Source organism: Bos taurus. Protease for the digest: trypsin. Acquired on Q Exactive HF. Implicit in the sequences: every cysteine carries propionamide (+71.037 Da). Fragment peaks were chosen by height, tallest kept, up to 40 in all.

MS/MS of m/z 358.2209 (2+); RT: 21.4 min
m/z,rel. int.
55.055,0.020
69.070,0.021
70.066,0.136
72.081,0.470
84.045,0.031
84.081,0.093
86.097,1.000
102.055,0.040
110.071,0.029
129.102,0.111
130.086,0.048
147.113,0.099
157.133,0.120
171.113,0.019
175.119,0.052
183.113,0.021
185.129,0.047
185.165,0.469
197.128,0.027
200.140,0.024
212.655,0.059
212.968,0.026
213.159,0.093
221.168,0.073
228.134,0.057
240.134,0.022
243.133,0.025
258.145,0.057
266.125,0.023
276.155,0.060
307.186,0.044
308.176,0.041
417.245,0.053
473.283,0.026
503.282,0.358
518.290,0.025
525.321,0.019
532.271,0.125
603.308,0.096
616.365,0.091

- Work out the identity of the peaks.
  147.113 y1 +K, 276.155 y2 +E, 503.282 y5 +GGL, 616.365 y6 +I, 213.159 b2 +VI, 129.102 y1-18, 130.086 y1-17, 258.145 y2-18, 185.165 a2, 171.113 internal-IG, 228.134 internal-IGG, 243.133 internal-LE, 72.081 Imm-V, 84.045 Imm-E-18, 84.081 Imm-K-17, 86.097 Imm-L/I, 102.055 Imm-E

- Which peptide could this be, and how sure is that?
  VIGGLEK (0.95)